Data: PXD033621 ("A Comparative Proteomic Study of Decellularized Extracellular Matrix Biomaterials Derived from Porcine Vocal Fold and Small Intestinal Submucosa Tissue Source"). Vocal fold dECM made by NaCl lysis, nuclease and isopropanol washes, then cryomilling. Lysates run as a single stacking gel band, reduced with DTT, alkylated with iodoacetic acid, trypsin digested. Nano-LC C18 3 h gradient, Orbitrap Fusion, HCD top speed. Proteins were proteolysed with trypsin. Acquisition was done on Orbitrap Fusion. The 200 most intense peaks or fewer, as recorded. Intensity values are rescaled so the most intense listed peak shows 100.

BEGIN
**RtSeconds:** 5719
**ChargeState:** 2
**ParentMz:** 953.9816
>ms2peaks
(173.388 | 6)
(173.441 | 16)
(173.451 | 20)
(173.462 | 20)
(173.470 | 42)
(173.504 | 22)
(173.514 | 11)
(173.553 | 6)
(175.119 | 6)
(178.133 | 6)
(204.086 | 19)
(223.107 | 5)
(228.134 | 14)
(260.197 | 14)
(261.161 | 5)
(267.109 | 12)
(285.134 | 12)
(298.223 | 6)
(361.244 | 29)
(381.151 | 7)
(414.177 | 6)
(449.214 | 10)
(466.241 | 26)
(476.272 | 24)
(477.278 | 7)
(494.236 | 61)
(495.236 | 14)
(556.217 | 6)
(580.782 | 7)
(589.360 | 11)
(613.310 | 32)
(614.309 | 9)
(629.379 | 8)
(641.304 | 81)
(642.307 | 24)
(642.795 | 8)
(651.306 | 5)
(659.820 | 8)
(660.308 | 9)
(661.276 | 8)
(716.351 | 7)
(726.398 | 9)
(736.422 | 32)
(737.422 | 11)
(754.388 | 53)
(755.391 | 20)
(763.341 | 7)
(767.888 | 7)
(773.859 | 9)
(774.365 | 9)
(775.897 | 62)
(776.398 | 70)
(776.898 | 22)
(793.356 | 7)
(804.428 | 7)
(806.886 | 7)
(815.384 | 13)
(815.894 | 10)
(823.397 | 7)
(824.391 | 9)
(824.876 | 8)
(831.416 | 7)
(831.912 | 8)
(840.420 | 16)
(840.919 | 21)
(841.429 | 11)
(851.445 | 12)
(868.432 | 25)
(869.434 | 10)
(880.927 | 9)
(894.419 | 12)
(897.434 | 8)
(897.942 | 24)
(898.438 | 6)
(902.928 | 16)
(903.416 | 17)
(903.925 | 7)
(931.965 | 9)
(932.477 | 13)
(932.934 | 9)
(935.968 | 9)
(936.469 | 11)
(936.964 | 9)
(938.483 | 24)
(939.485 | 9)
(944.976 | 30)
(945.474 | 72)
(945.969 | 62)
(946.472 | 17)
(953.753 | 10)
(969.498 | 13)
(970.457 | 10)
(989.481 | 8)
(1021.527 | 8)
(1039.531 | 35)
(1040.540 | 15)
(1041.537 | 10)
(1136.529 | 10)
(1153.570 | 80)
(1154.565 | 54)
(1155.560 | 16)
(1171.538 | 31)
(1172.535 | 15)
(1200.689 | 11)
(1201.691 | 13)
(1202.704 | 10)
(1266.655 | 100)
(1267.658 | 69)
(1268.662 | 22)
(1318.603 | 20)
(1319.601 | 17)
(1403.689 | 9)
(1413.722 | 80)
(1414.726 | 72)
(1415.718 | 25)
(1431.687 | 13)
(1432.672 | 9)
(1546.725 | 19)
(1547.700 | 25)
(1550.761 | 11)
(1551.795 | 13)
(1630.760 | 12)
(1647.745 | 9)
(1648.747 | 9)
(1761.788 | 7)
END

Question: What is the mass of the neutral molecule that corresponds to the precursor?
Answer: M = (m/z − 1.00728) × 2 = 1905.949 Da.

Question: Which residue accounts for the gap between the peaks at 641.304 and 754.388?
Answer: The residue matching the gap of 113.084 is leucine or isoleucine (L/I), residue mass 113.084.

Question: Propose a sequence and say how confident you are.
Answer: LNEHFLNTSDFLDTIK [99%]

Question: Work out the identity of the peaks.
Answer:
228.13  b2
260.20  y2
261.16  FL internal
267.11  EH internal
285.13  HF internal
361.24  y3
381.15  NEH internal
414.18  EHF internal
466.24  a4
476.27  y4
477.28  y4 isotope
494.24  b4
495.24  b4 isotope
589.36  y5
613.31  a5
614.31  a5 isotope
641.30  b5
642.31  b5 isotope
716.35  b12^2+
726.40  a6
736.42  y6
737.42  y6 isotope
754.39  b6
755.39  b6 isotope
773.86  b13^2+
774.37  b13^2+ isotope
775.90  y13^2+
776.40  y13^2+ isotope
776.90  y13^2+ 2nd isotope
815.38  b14-H2O^2+
824.39  b14^2+
831.42  y14-H2O^2+
831.91  y14-H2O^2+ isotope
840.42  y14^2+
840.92  y14^2+ isotope
851.45  y7
868.43  b7
869.43  b7 isotope
880.93  b15^2+
897.43  y15^2+
938.48  y8
939.49  y8 isotope
944.98  prec-H2O^2+
945.47  prec-NH3^2+
945.97  prec-NH3^2+ isotope
946.47  prec-NH3^2+ 2nd isotope
1021.53  y9-H2O
1039.53  y9
1040.54  y9 isotope
1041.54  y9 2nd isotope
1153.57  y10
1154.57  y10 isotope
1155.56  y10 2nd isotope
1171.54  b10
1172.54  b10 isotope
1266.66  y11
1267.66  y11 isotope
1268.66  y11 2nd isotope
1318.60  b11
1319.60  b11 isotope
1403.69  a12
1413.72  y12
1414.73  y12 isotope
1415.72  y12 2nd isotope
1431.69  b12
1546.73  b13
1647.75  b14
1648.75  b14 isotope

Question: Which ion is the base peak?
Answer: m/z 1266.655 is y11: the last 11 residues (LNTSDFLDTIK), charge 1+.